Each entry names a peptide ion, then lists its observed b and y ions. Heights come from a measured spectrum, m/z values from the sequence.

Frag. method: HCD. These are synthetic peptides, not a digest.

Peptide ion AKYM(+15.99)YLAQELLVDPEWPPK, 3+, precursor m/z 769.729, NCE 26
147.113 6 y1+
200.139 8 b2+
244.166 7 y2+
341.218 100 y3+
377.200 12 y6++
429.215 5 b7++
493.244 9 b8++
510.238 5 b4+
527.298 13 y4+
557.766 47 b9++
614.308 27 b10++
656.340 8 y5+
670.850 14 b11++
673.301 2 b5+
720.384 2 b12++
753.393 69 y6+
761.401 11 y13++
786.385 18 b6+
857.423 15 b7+
868.420 67 y7+
967.488 78 y8+
985.481 11 b8+
1032.511 3 b17++
1080.572 46 y9+
1114.524 43 b9+
1193.656 10 y10+
1227.608 25 b10+
1322.699 6 y11+
1340.692 7 b11+

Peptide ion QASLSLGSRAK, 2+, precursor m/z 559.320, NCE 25
147.113 27 y1+
200.103 44 b2+
287.135 9 b3+
359.714 8 y7++
400.219 8 b4+
459.772 32 y9++
461.283 6 y4+
486.267 27 b10++
487.251 6 b5+
495.291 38 y10++
518.305 88 y5+
631.389 46 y6+
718.421 100 y7+
831.505 30 y8+
900.490 5 b9+
918.537 81 y9+
989.574 16 y10+

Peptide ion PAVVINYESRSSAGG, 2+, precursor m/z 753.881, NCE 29
133.061 2 y2+
169.097 75 b2+
204.098 3 y3+
268.166 100 b3+
291.130 1 y4+
367.234 64 b4+
378.162 1 y5+
480.318 13 b5+
534.263 4 y6+
565.304 2 b10++
570.768 1 y11++
594.361 3 b6+
608.820 2 b11++
620.302 1 y12++
621.295 16 y7+
652.336 3 b12++
669.836 1 y13++
687.854 2 b13++
716.365 2 b14++
750.338 18 y8+
757.424 2 b7+
886.467 1 b8+
913.401 23 y9+
1027.444 63 y10+
1129.600 1 b10+
1140.528 63 y11+
1216.632 1 b11+
1239.596 36 y12+
1303.664 1 b12+
1338.665 14 y13+
1409.702 6 y14+

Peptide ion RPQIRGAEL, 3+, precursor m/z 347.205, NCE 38
132.102 100 y1+
248.156 16 b4++
254.161 43 b2+
326.206 40 b5++
354.717 38 b6++
382.220 20 b3+
390.235 12 b7++
495.304 23 b4+

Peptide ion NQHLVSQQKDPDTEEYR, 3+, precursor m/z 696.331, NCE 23
175.119 15 y1+
243.109 24 b2+
338.182 21 y2+
380.168 21 b3+
404.209 7 b7++
455.201 9 y7++
493.252 19 b4+
512.715 6 y8++
589.799 100 b10++
592.320 25 b5+
748.337 28 y12++
797.871 44 y13++
854.413 53 y14++
875.406 27 b15++
909.395 78 y7+
922.942 86 y15++
1024.422 24 y8+

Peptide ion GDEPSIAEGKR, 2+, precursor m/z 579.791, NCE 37
173.056 40 b2+
175.119 26 y1+
280.661 2 y5++
302.098 10 b3+
303.214 3 y2+
337.203 5 y6++
360.235 34 y3+
380.719 8 y7++
399.151 1 b4+
429.246 69 y8++
486.183 2 b5+
489.278 28 y4+
493.767 1 y9++
551.280 1 y10++
560.315 100 y5+
599.267 1 b6+
670.304 1 b7+
673.399 39 y6+
760.431 74 y7+
857.484 93 y8+
986.527 4 y9+

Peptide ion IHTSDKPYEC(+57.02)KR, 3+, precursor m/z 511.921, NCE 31
175.119 7 y1+
251.150 46 b2+
426.705 20 y6++
463.245 4 y3+
490.753 17 y7++
591.782 11 y9++
592.287 19 y4+
642.306 100 y10++
680.322 4 b11++
710.836 6 y11++
755.350 7 y5+
852.403 28 y6+

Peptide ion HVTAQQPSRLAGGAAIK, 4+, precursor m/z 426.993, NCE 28
147.113 13 y1+
230.150 1 y5++
237.135 19 b2+
258.661 1 y6++
260.197 5 y2+
269.143 9 b5++
331.234 2 y3+
333.172 1 b6++
338.182 12 b3+
347.545 9 y11+++
402.271 1 y4+
409.219 26 b4+
428.772 1 y9++
459.293 1 y5+
472.288 6 y10++
503.265 1 b9++
516.314 6 y6+
520.814 100 y11++
537.278 22 b5+
584.844 7 y12++
587.351 2 y7+
665.337 2 b6+
684.391 1 y14++
700.435 1 y8+
1005.522 1 b9+

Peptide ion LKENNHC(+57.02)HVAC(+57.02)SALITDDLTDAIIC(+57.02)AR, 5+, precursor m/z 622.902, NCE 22
175.119 5 y1+
246.156 5 y2+
260.139 12 y4++
316.681 9 y5++
352.200 2 y6++
406.187 41 y3+
409.713 2 y7++
455.205 3 b11+++
460.237 5 y8++
484.215 4 b12+++
507.894 11 b13+++
519.271 100 y4+
545.589 10 b14+++
566.769 6 b9++
574.292 3 y10++
583.284 9 b15+++
602.288 5 b10++
616.966 20 b16+++
632.355 34 y5+
655.309 4 b17+++
682.330 10 y12++
693.651 21 b18+++
703.392 14 y6+
725.819 9 b12++
731.346 11 b19+++
738.872 7 y13++
761.338 53 b13++
765.028 5 b20+++
795.414 3 y14++
803.370 14 b21+++
817.880 62 b14++
827.049 12 b22+++
874.422 19 b15++
919.467 11 y8+
1039.973 14 b18++
1096.515 3 b19++

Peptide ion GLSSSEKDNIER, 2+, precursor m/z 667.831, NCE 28
171.113 18 b2+
175.119 18 y1+
258.145 10 b3+
304.162 5 y2+
345.177 2 b4+
387.709 2 y6++
417.246 2 y3+
432.209 2 b5+
452.230 1 y7++
495.746 11 y8++
531.289 21 y4+
539.262 35 y9++
561.251 3 b6+
582.778 100 y10++
639.320 12 y11++
646.315 27 y5+
689.346 2 b7+
774.410 25 y6+
804.373 10 b8+
903.453 18 y7+
918.416 3 b9+
990.485 21 y8+
1031.500 3 b10+
1077.517 17 y9+
1160.543 7 b11+
1164.549 28 y10+